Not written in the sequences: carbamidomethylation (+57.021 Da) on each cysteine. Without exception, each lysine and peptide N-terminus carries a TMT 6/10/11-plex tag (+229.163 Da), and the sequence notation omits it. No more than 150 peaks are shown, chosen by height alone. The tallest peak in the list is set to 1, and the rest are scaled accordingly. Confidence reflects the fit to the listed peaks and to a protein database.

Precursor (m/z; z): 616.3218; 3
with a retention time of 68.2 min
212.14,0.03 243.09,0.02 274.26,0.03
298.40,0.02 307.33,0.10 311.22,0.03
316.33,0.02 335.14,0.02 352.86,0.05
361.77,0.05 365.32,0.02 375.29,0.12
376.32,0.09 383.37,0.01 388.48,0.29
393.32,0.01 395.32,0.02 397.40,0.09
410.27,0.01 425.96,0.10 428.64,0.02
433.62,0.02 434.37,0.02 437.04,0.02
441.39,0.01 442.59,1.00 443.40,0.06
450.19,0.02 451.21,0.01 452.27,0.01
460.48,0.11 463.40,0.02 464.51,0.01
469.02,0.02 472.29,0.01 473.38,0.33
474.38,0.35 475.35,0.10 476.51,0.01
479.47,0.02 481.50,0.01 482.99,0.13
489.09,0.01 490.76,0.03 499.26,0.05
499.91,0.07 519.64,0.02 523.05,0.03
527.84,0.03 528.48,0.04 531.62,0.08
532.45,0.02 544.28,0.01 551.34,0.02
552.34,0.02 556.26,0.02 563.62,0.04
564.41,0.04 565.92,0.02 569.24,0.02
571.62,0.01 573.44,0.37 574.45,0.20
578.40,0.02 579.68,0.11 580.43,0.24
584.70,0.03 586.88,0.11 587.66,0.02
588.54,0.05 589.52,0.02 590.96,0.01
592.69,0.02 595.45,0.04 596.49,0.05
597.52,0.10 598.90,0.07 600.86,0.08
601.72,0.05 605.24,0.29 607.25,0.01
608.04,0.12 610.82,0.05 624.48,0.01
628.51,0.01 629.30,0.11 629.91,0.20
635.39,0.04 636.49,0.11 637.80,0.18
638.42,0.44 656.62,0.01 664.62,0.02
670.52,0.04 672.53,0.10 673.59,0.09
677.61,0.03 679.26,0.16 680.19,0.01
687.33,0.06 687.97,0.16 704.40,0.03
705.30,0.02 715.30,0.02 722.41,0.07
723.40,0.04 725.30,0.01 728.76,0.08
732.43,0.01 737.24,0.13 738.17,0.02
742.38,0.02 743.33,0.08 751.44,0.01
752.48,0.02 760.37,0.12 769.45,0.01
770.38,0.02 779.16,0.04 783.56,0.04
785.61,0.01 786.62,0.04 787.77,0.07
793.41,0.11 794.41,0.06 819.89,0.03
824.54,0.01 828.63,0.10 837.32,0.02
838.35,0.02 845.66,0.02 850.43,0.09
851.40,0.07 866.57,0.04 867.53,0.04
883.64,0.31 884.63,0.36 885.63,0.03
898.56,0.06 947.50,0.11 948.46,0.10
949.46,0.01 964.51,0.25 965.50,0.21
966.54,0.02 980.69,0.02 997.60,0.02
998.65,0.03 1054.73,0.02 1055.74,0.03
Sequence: MNCSAGNPNVVVTVR
P(correct): 99%
Elemental formula: C73[13C]4H132N23[15N]O24S2; Explained intensity: 35%; From protein: Pseudouridylate synthase PUS7L (PUS7L, Q9H0K6); Position in protein: 265-279; Taxon: Homo sapiens; Precursor neutral mass: 1845.944 Da; Residues whose order the peaks leave open: M1-C3, V14-R15
Peak annotations: 274.26 y(2) +VR, 375.29 y(3) +T, 474.38 y(4) +V, 573.44 y(5) +V, 672.53 y(6) +V, 786.62 y(7) +N, 883.64 y(8) +P, 442.59 y(8)++, 997.60 y(9) +N, 1054.73 y(10) +G, 527.84 y(10)++, 635.39 b(3) +MNC, 722.41 b(4) +S, 793.41 b(5) +A, 397.40 b(5)++, 850.43 b(6) +G, 964.51 b(7) +N, 482.99 b(7)++, 531.62 b(8)++ +P, 637.80 b(10)++ +NV, 737.24 b(12)++ +VV, 704.40 b(4)-H2O, 947.50 b(7)-NH3, 723.40 b(4) 13C, 794.41 b(5) 13C

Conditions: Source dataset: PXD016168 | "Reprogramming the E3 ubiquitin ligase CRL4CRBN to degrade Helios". Sample organism: Homo sapiens. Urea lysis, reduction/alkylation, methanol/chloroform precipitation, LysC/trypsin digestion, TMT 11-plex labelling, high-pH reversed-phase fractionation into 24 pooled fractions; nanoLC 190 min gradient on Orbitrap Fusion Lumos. Experimental condition: run type: fraction series; strain: Jurkat; material: cells; health: T-cell acute lymphoblastic leukemia cell line; time: 4 hours; tmt channels: vehicle (DMSO) x3, ALV1 1 µM, ALV2 1 µM; fraction: 19. Peptides were generated by digestion with trypsin. Spectra from Orbitrap Fusion Lumos, fragmentation method CID. Fragment tolerance: 0.5 m/z.